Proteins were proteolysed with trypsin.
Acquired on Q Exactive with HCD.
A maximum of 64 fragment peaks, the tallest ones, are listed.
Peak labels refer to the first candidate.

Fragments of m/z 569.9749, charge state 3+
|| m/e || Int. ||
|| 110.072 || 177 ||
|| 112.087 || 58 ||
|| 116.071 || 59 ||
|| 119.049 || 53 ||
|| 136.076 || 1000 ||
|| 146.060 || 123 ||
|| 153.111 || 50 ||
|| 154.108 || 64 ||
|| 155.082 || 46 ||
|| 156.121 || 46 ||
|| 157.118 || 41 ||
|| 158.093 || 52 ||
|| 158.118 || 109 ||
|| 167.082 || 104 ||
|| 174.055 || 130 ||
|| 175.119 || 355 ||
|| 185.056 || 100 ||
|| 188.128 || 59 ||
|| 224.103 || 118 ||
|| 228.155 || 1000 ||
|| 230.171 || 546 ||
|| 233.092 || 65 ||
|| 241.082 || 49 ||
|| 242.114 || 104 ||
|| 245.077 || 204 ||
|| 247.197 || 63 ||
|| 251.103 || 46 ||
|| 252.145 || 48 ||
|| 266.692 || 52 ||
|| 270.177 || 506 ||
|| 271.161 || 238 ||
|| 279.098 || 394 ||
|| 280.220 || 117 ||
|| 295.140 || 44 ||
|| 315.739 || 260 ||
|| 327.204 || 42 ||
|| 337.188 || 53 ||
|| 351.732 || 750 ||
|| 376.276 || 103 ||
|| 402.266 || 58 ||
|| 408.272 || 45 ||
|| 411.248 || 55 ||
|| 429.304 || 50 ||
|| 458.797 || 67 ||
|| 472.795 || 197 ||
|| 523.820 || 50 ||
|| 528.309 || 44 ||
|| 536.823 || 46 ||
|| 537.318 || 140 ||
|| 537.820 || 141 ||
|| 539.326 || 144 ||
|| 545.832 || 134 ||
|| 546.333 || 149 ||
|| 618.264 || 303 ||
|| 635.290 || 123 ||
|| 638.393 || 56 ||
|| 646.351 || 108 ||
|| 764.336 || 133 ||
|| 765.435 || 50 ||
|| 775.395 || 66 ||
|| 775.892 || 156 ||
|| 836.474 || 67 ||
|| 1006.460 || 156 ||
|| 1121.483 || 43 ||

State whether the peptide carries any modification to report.
Yes. The peptide carries the following: a TMT 6/10/11-plex tag on the N-terminus, a TMT 6/10/11-plex tag on K1 and dioxidation on W6.

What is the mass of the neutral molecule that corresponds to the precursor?
1706.903 Da, where the mass equals 3 times (m/z − 1.00728).

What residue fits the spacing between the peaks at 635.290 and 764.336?
Spacing 129.046 -> glutamate (E), residue mass 129.043.

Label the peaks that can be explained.
ion	m/z
y1	175.119
y4	635.290
y5	764.336
y7	1006.460
y8	1121.483
b2^2	351.732
b3^2	408.272
b4^2	472.795
b5^2	537.318
b6^2	646.351
y1-NH3	158.093
y4-NH3	618.264
b5-H2O^2	528.309
R-NH3 immonium	112.087
cleaved tag	230.171
b5^2 isotope	537.820

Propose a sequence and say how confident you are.
(tmt)-K(tmt)DLEEW(diox)NQR, 0.90

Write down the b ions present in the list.
b2, b3, b4, b5 and b6.

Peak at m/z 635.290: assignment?
The signal at m/z 635.290 corresponds to y4, namely the last 4 residues (WNQR), charge 1+.